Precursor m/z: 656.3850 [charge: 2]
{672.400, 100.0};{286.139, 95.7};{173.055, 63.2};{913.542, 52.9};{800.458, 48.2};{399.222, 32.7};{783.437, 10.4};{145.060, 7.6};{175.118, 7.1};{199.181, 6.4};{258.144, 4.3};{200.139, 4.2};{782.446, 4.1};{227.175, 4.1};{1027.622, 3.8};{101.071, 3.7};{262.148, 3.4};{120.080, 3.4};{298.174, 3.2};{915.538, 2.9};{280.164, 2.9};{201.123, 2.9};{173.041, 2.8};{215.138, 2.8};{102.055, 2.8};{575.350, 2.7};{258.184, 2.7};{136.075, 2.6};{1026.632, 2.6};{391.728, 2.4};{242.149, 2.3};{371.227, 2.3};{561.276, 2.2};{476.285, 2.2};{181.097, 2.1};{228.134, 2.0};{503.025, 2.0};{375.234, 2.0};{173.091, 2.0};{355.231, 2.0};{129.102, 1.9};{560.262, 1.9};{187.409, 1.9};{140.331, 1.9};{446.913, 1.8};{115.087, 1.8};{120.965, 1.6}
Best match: [+43.0058]-ELLLQPVTISR
Estimated probability: 0.90
Not ruled out: nothing close
Modified residues: carbamylation on the N-terminus | Monoisotopic mass: 1310.7558 Da | Precursor mass error: -0.3 ppm | Explained intensity: 91% | Protein match: Actin-related protein 2/3 complex subunit 4 (ARPC4, P59998) | Species: Homo sapiens | Residues the ladder does not order: none
Fragment matches:
Imm-Q	101.071
Imm-E	102.055
a1	145.060
b1	173.055
y1	175.118
int(LL-CO)	199.181
int(VT)	201.123
int(TI)	215.138
int(LL)	227.175
int(LQ)	242.149
a2	258.144
y2	262.148
int(PVT-H2O)	280.164
b2	286.139
int(PVT)	298.174
int(LLQ)	355.231
a3	371.227
y3	375.234
y7-H2O 2+	391.728
b3	399.222
y4	476.285
y5	575.350
y6	672.400
y7-H2O	782.446
y7-NH3	783.437
y7	800.458
y8	913.542
y9	1026.632

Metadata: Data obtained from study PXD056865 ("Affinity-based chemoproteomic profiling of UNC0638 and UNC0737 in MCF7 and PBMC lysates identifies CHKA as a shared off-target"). Source species: Homo sapiens. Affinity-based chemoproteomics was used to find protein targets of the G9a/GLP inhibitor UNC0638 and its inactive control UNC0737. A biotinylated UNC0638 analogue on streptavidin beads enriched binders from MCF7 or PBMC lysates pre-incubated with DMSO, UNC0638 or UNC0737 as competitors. Conditions of this sample: strain: peripheral blood mononuclear cells; material: whole cell lysate; extract: affinity pull-down on immobilised UNC0965 (biotinylated UNC0638). Proteins were cut into peptides with trypsin. Mass spectrometer: Q Exactive. These are deconvoluted peaks, so an ion of higher charge, the precursor included, can appear at its 1+ m/z.